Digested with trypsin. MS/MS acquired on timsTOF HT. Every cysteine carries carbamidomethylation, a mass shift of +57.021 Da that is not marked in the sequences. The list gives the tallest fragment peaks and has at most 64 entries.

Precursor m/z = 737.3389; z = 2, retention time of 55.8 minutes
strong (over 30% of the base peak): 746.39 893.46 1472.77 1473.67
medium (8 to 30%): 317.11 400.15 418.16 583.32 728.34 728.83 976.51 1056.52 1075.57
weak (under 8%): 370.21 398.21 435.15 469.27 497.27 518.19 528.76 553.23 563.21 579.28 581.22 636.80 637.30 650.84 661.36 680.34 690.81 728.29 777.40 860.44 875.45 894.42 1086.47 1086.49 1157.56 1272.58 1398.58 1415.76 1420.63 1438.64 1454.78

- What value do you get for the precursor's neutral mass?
  By the relation M = (m/z − 1.00728) × 2, M is 1472.663 Da.

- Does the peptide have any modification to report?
  No modifications to list.

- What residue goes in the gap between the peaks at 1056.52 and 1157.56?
  Between the peaks lies a gap of 101.04, matching threonine (T), for which the residue mass is 101.05.

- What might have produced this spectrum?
  SNDTYFYDLAHK
P(correct): 99%

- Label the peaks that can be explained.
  {"583.32": "y5", "746.39": "y6 +Y", "893.46": "y7 +F", "1056.52": "y8 +Y", "528.76": "y8^2", "1157.56": "y9 +T", "579.28": "y9^2", "1272.58": "y10 +D", "636.80": "y10^2", "317.11": "b3 +SND", "418.16": "b4 +T", "581.22": "b5 +Y", "728.29": "b6 +F", "875.45": "y7-H2O", "400.15": "b4-H2O", "563.21": "b5-H2O", "728.34": "precursor-H2O^2", "728.83": "precursor-NH3^2", "1473.67": "precursor"}

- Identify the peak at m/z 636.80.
  For m/z 636.80, the assignment is y10^2: the last 10 residues (DTYFYDLAHK), charge 2+.

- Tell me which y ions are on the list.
  y5, y6, y7, y8, y9 and y10.